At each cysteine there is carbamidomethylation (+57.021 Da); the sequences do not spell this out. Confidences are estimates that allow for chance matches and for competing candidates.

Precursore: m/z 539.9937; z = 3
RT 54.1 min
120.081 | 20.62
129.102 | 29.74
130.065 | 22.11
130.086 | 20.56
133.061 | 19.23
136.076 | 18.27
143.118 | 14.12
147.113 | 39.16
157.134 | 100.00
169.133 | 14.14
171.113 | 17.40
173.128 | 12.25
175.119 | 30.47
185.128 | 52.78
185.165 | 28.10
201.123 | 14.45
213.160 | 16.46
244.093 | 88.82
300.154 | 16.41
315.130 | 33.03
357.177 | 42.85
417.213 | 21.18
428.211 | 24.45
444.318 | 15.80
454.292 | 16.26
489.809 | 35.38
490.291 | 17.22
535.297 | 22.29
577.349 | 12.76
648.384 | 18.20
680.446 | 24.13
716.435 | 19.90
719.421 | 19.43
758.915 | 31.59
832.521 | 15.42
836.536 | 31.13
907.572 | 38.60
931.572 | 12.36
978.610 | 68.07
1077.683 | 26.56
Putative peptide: LADQLVAAGVHVLAIK (secure)
Chemical formula: C74H128N20O20
Calculated mass: 1616.9614 Da
Backbone bonds with an ion: 10 of 15
Protein: Pyruvate carboxylase (FRAAL0680, Q0RSV0)
Stretches of unproven order: L1-A2, G9-V10, H11-V12, L13-I15
Peak labels:
- 157.134: a(2)
- 244.093: internal-DQ
- 978.610: y(10)
- 185.128: b(2)
- 357.177: internal-DQL
- 147.113: y(1)
- 907.572: y(9)
- 489.809: y(10)²⁺
- 315.130: internal-ADQ
- 836.536: y(8)
- 129.102: y(1)-H2O
- 185.165: internal-LV-CO
- 1077.683: y(11)
- 428.211: b(4)
- 680.446: y(6)
- 130.086: y(1)-NH3
- 171.113: internal-VA
- 213.160: internal-LV
- 300.154: b(3)
- 454.292: y(9)²⁺
- 444.318: y(4)
- 143.118: internal-VA-CO

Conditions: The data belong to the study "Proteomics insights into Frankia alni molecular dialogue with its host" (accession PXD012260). Biological source: Frankia alni ACN14a. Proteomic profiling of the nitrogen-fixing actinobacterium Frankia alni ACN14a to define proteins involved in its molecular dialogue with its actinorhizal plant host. Conditions of this sample: strain: ACN14a. Proteins were subjected to digestion with trypsin. The peptides were measured on Q Exactive.